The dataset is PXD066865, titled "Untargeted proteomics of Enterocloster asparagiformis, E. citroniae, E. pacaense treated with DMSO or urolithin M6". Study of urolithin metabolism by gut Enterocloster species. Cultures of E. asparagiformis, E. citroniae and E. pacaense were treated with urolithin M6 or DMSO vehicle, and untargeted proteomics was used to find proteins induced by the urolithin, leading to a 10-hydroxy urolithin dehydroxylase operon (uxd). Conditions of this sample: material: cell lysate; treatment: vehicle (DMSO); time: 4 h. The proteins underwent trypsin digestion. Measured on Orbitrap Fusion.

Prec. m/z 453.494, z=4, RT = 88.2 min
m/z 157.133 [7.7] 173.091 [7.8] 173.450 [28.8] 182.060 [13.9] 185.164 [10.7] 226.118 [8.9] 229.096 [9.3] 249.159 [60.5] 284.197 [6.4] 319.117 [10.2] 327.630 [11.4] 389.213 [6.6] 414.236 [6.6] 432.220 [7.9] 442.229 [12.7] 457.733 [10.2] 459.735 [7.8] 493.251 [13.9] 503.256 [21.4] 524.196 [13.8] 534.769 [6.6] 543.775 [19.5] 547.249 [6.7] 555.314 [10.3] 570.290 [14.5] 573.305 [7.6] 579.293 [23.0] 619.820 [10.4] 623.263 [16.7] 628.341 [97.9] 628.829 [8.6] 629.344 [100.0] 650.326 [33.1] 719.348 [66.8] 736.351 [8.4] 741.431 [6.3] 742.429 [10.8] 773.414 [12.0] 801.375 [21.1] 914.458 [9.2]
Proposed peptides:
1. IAAEGIVATALTDDHK(+58.01)K: 0.35
2. something else: 0.65
Measured neutral mass: 1809.947 Da
Annotated peaks: [(801.375, "y6"), (914.458, "y7"), (457.733, "y7^2"), (493.251, "y8^2"), (543.775, "y9^2"), (579.293, "y10^2"), (628.829, "y11^2"), (442.229, "b5"), (555.314, "b6"), (534.769, "y9-H2O^2"), (570.290, "y10-H2O^2"), (619.820, "y11-H2O^2"), (157.133, "a2"), (414.236, "a5"), (284.197, "int. IVA")]